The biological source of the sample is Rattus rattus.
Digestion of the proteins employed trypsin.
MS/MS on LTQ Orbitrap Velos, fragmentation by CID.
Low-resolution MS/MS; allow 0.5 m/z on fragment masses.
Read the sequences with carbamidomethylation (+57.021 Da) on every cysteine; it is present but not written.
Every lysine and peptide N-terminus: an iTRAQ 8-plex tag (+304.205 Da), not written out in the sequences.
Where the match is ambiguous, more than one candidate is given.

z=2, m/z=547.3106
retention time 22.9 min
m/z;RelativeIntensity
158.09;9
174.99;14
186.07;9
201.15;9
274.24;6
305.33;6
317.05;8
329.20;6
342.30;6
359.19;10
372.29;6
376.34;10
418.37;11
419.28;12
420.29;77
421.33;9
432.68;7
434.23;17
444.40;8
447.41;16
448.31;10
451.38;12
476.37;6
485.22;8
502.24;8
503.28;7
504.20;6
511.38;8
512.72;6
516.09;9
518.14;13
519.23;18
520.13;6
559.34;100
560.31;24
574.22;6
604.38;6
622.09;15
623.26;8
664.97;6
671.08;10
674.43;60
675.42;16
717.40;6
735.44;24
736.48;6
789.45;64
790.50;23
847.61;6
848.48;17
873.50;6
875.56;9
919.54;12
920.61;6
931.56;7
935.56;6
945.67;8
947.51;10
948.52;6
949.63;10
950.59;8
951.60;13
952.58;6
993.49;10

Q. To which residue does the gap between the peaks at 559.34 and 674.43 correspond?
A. The gap is 115.09, which matches aspartate (D), residue mass 115.03.

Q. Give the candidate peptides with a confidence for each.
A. DDSIIAR [fairly confident]

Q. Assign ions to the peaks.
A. 158.09 is y1-NH3, 174.99 is y1, 342.30 is y3-NH3, 359.19 is y3, 420.29 is b1, 421.33 is b1 M+1, 559.34 is y5, 560.31 is y5 M+1, 604.38 is b3-H2O, 674.43 is y6, 675.42 is y6 M+1, 717.40 is b4-H2O, 735.44 is b4, 736.48 is b4 M+1, 848.48 is b5, 919.54 is b6, 920.61 is b6 M+1

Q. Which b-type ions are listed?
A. b1, b4, b5 and b6.

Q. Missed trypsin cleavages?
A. No.

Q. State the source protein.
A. Interferon gamma inducible protein, isoform CRA_a (Ifi47, A6HDU9, Rattus norvegicus), residues 373 to 379.

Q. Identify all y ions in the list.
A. y1, y3, y5 and y6.